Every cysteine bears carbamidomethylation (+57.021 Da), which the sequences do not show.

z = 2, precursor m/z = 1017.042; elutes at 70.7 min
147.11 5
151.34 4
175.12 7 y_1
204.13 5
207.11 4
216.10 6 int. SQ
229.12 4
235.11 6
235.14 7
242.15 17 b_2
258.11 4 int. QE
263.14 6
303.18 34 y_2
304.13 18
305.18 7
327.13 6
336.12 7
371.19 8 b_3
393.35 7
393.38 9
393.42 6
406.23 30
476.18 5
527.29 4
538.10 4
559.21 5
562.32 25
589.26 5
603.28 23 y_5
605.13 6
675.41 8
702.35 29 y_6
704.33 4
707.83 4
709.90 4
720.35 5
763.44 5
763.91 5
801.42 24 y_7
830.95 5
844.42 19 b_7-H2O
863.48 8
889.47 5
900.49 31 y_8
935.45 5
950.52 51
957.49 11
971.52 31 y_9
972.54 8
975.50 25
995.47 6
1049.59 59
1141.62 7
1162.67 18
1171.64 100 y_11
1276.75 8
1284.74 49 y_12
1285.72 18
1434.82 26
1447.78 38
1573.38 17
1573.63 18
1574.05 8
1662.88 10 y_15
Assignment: LQESQYISLAVVVGQDQR
Assignment confidence: firm, 99%
PTMs: none
Formula: C88H145N25O30
Explained intensity: 41%
Bonds covered: 11 of 17
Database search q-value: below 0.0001
Precursor neutral mass: 2032.069 Da
Stretches of unproven order: L1-Q2, S4-Y6, S8-L9, G14-D16

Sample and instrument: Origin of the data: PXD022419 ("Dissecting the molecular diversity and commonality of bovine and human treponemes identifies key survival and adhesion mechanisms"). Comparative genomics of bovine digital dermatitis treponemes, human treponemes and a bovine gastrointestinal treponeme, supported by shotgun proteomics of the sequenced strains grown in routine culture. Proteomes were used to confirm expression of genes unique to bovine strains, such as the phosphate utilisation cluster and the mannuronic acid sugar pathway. Sample details: organism: Treponema phagedenis; material: cell pellet. The enzyme used for digestion was trypsin. The instrument in this experiment was Q Exactive.